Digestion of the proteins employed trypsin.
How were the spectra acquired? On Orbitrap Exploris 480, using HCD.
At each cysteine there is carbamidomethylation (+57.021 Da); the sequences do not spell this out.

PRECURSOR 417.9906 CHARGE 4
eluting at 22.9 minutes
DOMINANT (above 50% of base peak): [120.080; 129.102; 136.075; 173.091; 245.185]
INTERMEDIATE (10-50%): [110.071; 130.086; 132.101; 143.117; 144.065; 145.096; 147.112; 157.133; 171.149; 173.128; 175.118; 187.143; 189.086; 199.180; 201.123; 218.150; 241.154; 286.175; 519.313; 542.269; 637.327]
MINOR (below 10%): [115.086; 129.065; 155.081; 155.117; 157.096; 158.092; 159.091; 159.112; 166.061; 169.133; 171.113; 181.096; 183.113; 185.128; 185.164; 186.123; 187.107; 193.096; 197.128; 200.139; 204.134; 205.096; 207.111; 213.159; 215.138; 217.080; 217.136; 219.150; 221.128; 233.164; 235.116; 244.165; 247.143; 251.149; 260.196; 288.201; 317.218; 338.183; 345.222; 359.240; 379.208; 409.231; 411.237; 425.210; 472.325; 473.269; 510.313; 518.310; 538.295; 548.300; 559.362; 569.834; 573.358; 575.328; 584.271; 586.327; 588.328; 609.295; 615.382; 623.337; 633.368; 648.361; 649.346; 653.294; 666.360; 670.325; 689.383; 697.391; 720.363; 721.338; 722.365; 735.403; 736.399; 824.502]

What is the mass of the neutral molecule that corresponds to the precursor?
It is 1667.933 Da, since (m/z − 1.00728) × 4 gives that value.

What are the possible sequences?
KFGAPHITKDGVTVAK
Estimated probability: 99%

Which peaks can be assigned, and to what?
110.071  imm(H)
120.080  imm(F)
129.102  y1-H2O
130.086  y1-NH3
147.112  y1
158.092  b3-H2O^2+
159.112  y3^2+
200.139  y2-H2O
201.123  y2-NH3
218.150  y2
317.218  y3
548.300  b10^2+
633.368  y12^2+
689.383  y7
697.391  y14^2+

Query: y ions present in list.
y1, y2, y3, y7, y12 and y14.

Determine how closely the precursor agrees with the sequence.
By calculation the m/z is 417.9912, which means an error of -1.6 ppm.